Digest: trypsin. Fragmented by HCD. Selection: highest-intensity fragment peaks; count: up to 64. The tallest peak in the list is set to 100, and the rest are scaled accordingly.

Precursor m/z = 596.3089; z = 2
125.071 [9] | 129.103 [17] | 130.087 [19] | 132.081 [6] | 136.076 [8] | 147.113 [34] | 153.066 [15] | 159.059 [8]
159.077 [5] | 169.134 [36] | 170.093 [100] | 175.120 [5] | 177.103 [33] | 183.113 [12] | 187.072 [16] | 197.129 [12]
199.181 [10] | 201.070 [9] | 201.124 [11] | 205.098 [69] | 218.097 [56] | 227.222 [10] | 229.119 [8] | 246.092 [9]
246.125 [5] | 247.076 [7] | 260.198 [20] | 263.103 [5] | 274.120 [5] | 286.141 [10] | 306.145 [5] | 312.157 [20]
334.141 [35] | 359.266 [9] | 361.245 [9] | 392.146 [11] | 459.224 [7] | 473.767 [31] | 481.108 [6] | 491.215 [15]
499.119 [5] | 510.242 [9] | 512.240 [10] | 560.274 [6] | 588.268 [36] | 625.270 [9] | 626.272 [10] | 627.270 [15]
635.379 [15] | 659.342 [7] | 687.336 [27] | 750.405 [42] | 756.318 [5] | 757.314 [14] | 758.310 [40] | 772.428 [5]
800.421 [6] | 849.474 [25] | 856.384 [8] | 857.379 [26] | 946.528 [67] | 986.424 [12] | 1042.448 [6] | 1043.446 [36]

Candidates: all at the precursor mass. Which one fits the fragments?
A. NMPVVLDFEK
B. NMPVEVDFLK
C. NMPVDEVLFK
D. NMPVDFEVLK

D

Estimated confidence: very strong, 99%
Interpreted peaks: y1-H2O at 129.103, y1-NH3 at 130.087, y1 at 147.113, a2 at 218.097, b2 at 246.092, y2 at 260.198, int(PVD) at 312.157, y3 at 359.266, int(DFE) at 392.146, int(PVDF) at 459.224, y8++ at 473.767, int(VDFE) at 491.215, int(PVDFE) at 588.268, y5 at 635.379, int(PVDFEV) at 687.336, y6 at 750.405, y7 at 849.474, y8 at 946.528